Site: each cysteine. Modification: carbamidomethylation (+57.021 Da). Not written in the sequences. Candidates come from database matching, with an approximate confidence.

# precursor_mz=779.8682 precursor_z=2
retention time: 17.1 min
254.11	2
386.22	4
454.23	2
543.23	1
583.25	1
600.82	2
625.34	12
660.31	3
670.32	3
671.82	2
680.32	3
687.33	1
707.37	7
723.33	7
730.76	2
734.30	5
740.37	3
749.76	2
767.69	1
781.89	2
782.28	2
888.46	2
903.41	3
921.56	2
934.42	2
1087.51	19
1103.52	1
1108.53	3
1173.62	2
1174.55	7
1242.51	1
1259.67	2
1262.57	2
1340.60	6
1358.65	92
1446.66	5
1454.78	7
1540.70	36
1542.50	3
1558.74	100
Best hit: LSPSSPSYDPAAPNR 0.99
Mods: none
Molecular formula: C67H103N19O24
Precursor error: -13.1 ppm
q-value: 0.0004
Species: Periconia digitata
Measured neutral mass: 1557.722 Da
Peptide ends: one end was not made by the enzyme
Stretches of unproven order: P3-S4, P6-Y8, P10-A12, P13-R15
Peak labels: 1358.65 y13, 1087.51 y10, 625.34 y6, 723.33 y14²⁺, 1174.55 y11, 1340.60 y13-H2O, 386.22 y3, 740.37 y7, 454.23 b5-H2O, 934.42 b9

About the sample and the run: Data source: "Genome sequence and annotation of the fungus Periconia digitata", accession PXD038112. The sample originates from Periconia digitata. Sample conditions: strain: Y3 (CNCM I-4278); material: mycelium. The protease here was trypsin. The mass spectrometer was timsTOF Pro.